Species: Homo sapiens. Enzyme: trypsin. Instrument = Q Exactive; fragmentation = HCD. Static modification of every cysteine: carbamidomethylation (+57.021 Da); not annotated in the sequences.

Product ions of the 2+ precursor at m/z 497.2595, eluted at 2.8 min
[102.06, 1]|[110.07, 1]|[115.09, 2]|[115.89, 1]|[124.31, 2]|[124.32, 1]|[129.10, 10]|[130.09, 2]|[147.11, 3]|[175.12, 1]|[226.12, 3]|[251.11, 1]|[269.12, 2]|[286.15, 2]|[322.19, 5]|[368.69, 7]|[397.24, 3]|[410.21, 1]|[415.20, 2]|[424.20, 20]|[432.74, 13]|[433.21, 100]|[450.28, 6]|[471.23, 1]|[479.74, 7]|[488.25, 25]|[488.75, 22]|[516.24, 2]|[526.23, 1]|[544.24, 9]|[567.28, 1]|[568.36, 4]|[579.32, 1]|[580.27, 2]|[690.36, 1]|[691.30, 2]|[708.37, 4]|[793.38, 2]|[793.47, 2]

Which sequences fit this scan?
#1 EREEFRK (secure)

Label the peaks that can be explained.
m/z 147.11: y1
m/z 450.28: y3
m/z 579.32: y4
m/z 708.37: y5
m/z 432.74: y6^2
m/z 286.15: b2
m/z 415.20: b3
m/z 544.24: b4
m/z 691.30: b5
m/z 424.20: b6^2
m/z 129.10: y1-18
m/z 130.09: y1-17
m/z 690.36: y5-18
m/z 269.12: b2-17
m/z 526.23: b4-18
m/z 102.06: a1
m/z 516.24: a4
m/z 488.25: precursor-18^2
m/z 488.75: precursor-17^2

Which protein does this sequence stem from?
COX assembly mitochondrial protein homolog (CMC1, Q7Z7K0), residues 84 to 90.